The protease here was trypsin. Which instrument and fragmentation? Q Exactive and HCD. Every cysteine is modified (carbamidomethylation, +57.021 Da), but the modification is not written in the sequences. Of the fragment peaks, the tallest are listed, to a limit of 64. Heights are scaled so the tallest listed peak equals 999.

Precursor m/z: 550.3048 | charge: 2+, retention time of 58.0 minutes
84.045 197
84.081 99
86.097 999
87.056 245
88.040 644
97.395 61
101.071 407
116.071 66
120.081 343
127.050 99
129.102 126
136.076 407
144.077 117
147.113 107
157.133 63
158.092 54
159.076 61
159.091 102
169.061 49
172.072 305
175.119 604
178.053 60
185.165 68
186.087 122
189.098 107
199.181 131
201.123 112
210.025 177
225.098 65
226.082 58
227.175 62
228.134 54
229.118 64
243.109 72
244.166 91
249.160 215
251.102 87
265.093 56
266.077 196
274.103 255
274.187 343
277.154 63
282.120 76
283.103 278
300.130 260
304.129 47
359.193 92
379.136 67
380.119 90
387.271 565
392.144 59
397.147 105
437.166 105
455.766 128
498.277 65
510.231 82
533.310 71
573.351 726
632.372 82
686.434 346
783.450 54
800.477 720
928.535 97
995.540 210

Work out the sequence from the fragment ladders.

The 2+ precursor ion, m/z 550.3048, has neutral mass 1098.595 Da.

Starting from water plus a proton (19.018), the y series reads from the C-terminus:
y1 175.119: +156.101 = R
y2 274.187: +99.068 = V
y3 387.271: +113.084 = L/I
y4 573.351: +186.080 = W
y5 686.434: +113.083 = L/I
y6 800.477: +114.043 = N
y7 928.535: +128.058 = Q
Between the last y ion and the whole peptide (MH+): 171.07 = a gap, perhaps G + N

Starting from a proton (1.007), the b series reads from the N-terminus:
b2 172.072: +171.065 = a gap, perhaps G + N
b3 300.130: +128.058 = Q

These steps get as far as <gap 171.065>QNLWLVR, leaving the gaps open. Each L may be isoleucine.

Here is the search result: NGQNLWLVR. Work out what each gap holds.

171.065 Da is NG, whose residues add up to 171.064.
The peptide's calculated mass is 1098.593 Da.

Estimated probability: 0.99
Labelled peaks: 84.045: Q-17 immonium, 86.097: L/I immonium, 87.056: a1, 101.071: Q immonium, 144.077: a2, 158.092: y1-17, 159.091: W immonium, 172.072: b2, 175.119: y1, 186.087: internal GQ, 228.134: internal NL, 243.109: internal QN, 274.187: y2, 282.120: b3-18, 283.103: b3-17, 300.130: b3, 387.271: y3, 397.147: b4-17, 510.231: b5-17, 573.351: y4, 686.434: y5, 783.450: y6-17, 800.477: y6, 928.535: y7